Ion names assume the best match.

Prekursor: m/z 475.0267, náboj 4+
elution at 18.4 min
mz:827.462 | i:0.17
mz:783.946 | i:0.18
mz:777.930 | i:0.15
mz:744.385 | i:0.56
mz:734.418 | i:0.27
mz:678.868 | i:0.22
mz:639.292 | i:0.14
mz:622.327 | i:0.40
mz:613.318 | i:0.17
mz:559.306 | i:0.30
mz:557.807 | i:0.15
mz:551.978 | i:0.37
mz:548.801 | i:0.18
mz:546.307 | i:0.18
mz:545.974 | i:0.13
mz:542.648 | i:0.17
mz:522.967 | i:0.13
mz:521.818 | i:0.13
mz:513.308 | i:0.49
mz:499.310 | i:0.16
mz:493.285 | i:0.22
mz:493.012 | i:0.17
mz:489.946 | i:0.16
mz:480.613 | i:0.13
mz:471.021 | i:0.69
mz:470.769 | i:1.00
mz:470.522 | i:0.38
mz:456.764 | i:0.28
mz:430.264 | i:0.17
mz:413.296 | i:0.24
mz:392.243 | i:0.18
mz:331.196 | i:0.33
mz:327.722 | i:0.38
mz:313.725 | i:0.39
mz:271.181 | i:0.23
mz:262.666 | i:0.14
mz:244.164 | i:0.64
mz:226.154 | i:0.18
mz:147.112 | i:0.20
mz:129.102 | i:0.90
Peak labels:
- y1 +K, 147.112
- y2 +P, 244.164
- y3 +S, 331.196
- y4 +V, 430.264
- y5 +E, 559.306
- y7 +GQ, 744.385
- y9++ +LK, 493.285
- y10++ +E, 557.807
- y11++ +E, 622.327
- y12++ +I, 678.868
- b3 +RKK, 413.296
- b4++ +Q, 271.181
- b5++ +I, 327.722
- b6++ +E, 392.243
- b7++ +E, 456.764
- b8++ +L, 513.308
- b12++, 734.418
- b12+++, 489.946
- b13++ +V, 783.946
- b13+++, 522.967
- b14++ +S, 827.462
- b14+++, 551.978
- y1-H2O, 129.102
- y2-H2O, 226.154
- y10-H2O++, 548.801
- y11-H2O++, 613.318
- b4-NH3++, 262.666
- parent-H2O++++, 470.522
- parent-NH3++++, 470.769
- parent-NH3++++ iso1, 471.021
Peptide candidates:
#1 RKKQIEELKGQEVSPK, secure, 99%
Modified residues: none
Chemical formula: C82H145N25O26
Calculated monoisotopic mass: 1896.0793 Da
Mass error: -0.8 ppm
Organism: Homo sapiens
Neutral mass: 1896.078 Da
Residues the ladder does not order: R1-K3, G10-Q11

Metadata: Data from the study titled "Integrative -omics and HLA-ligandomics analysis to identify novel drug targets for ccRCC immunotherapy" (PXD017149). The sample material stems from Homo sapiens. The sample: material: tumor tissue; clinical group: clear cell renal cell carcinoma; extract: HLA class II peptides (Tü39 and L243 immunoprecipitation). Protease digestion: not performed. Acquired on LTQ Orbitrap with HCD.